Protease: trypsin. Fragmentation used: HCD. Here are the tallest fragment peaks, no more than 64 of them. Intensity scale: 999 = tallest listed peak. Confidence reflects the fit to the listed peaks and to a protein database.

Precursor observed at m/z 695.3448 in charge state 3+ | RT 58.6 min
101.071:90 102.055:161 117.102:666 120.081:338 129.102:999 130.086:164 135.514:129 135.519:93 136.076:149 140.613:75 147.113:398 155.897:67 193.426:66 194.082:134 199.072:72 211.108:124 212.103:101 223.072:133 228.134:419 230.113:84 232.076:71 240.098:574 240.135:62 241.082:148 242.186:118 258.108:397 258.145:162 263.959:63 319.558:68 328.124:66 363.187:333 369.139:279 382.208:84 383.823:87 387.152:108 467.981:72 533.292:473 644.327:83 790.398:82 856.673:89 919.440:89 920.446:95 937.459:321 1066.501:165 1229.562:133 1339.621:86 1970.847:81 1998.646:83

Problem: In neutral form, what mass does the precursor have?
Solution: Taking the proton mass 1.00728 off the m/z and then multiplying by 3 gives 2083.013 Da.

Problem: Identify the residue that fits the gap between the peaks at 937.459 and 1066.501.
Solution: That is a gap of 129.042, so it matches glutamate (E) (residue mass 129.043).

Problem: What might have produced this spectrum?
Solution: VQEQELKYEFEQGLSEK
How sure: almost certain, 99%

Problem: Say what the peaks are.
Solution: [(129.10, "y1-18"), (533.29, "y5"), (228.13, "b2"), (147.11, "y1"), (120.08, "F immonium"), (363.19, "y3"), (937.46, "y8"), (369.14, "int(EQE-18)"), (1066.50, "y9"), (130.09, "y1-17"), (258.15, "y2-18"), (102.06, "E immonium"), (136.08, "Y immonium"), (1229.56, "y10"), (211.11, "b2-17"), (387.15, "int(EQE)"), (920.45, "y8-18 M+1"), (101.07, "Q immonium"), (919.44, "y8-18"), (644.33, "y6-17"), (790.40, "y7")]